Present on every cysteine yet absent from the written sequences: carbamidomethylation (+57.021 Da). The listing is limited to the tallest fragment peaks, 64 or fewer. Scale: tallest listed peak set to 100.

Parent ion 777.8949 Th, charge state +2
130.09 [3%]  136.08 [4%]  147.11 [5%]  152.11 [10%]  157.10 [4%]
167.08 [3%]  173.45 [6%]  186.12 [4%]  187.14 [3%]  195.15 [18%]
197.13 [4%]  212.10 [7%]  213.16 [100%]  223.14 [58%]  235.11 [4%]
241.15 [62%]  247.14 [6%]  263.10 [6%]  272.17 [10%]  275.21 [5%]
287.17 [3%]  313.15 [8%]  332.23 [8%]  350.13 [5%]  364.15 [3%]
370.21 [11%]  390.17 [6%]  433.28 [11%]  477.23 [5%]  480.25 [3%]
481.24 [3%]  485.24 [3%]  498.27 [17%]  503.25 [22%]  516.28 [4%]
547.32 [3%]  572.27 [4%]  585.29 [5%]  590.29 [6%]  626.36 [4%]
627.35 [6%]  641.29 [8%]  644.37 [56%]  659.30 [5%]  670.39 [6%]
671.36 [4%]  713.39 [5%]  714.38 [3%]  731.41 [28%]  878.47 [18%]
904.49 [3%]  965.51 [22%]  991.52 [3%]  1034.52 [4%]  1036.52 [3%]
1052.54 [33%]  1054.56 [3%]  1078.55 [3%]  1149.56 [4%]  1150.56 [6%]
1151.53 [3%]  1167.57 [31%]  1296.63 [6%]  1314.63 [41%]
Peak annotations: 213.16: a2, 241.15: b2, 223.14: b2-H2O, 644.37: y6, 1314.63: y12, 1052.54: y10, 1167.57: y11, 731.41: y7, 503.25: b4, 965.51: y9, 878.47: y8, 498.27: PNTGK internal, 433.28: y4, 313.15: PNT internal, 332.23: y3, 212.10: PN internal, 627.35: y6-NH3, 1296.63: y12-H2O, 263.10: FD internal, 1150.56: y11-H2O 13C, 590.29: b5, 713.39: y7-H2O, 659.30: b6-H2O, 275.21: y2, 350.13: FDS internal, 147.11: y1, 572.27: b5-H2O, 626.36: y6-H2O, 1149.56: y11-H2O, 186.12: GK internal, 235.11: SF internal, 1034.52: y10-H2O, 485.24: b4-H2O, 287.17: TGK internal, 364.15: TFD internal, 714.38: y7-NH3, 547.32: y5, 130.09: y1-NH3
Peptide: (+26)-LTFDSSFSPNTGKK
Posterior probability: 90%
Calculated monoisotopic mass: 1553.7726 Da
Precursor mass error: +1.7 ppm
From protein: Non-selective voltage-gated ion channel VDAC1 (Vdac1, Q60932)
Species: Mus musculus

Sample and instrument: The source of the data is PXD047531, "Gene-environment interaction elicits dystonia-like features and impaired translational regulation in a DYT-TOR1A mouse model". Organism(s): Mus musculus. The sample: material: cerebral cortex; treatment: naive (no nerve injury); fraction: 5. The protein sample was treated with trypsin for digestion. The peptide ions were fragmented by HCD; the mass spectrometer was Orbitrap Fusion.